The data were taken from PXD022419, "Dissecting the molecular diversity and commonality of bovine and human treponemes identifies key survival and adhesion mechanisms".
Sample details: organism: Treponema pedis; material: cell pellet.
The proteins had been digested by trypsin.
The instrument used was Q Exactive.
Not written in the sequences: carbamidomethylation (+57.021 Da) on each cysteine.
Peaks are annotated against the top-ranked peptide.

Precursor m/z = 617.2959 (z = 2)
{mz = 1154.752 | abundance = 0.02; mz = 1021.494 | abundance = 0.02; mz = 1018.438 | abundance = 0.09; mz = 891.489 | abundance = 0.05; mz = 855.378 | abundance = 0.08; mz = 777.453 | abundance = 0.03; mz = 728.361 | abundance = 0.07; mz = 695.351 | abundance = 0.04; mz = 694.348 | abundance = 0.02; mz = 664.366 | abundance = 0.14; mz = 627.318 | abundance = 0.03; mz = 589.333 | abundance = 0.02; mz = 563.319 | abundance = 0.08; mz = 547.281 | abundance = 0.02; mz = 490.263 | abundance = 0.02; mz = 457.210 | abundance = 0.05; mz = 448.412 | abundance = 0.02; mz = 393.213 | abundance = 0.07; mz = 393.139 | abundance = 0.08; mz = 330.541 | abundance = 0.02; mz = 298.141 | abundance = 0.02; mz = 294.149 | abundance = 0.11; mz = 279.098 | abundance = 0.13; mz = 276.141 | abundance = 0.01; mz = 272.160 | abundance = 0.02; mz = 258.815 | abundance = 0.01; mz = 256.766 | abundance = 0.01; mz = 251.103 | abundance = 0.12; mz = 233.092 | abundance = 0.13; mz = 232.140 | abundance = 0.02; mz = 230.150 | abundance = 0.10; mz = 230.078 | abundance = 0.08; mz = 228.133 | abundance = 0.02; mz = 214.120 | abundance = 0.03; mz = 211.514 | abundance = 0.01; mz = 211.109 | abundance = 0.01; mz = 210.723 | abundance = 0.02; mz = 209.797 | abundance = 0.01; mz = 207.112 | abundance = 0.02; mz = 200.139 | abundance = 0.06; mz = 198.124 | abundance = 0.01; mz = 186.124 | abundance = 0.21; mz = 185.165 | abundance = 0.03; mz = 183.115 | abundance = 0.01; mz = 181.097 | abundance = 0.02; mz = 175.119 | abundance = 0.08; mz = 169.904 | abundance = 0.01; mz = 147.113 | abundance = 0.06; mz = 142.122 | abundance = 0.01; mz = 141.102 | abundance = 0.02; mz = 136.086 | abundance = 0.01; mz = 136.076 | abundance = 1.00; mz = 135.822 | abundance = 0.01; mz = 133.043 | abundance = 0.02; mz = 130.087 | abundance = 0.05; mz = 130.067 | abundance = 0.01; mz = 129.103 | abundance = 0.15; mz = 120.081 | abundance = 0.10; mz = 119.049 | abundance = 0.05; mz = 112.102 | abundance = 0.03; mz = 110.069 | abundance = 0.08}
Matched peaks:
136.076  Y immonium
129.103  y1-H2O
664.366  y6-CH4SO
279.098  b2
251.103  a2
294.149  y2
230.150  y2-CH4SO
230.078  int. DN
393.139  b3
563.319  y5-CH4SO
393.213  y3-CH4SO
728.361  y6
147.113  y1
200.139  int. NL-CO
457.210  y3
891.489  y8-CH4SO
130.087  y1-NH3
777.453  y7-CH4SO
627.318  y5
272.160  int. LTG
228.133  int. NL
Best hit: YDNLTGLYM(ox)K [99%]
Modified residues: oxidation on M9
Chemical formula: C55H84N12O18S
Explained intensity: 64%
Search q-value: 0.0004
Order not fixed by the main ion series: Y1-D2, G6-L7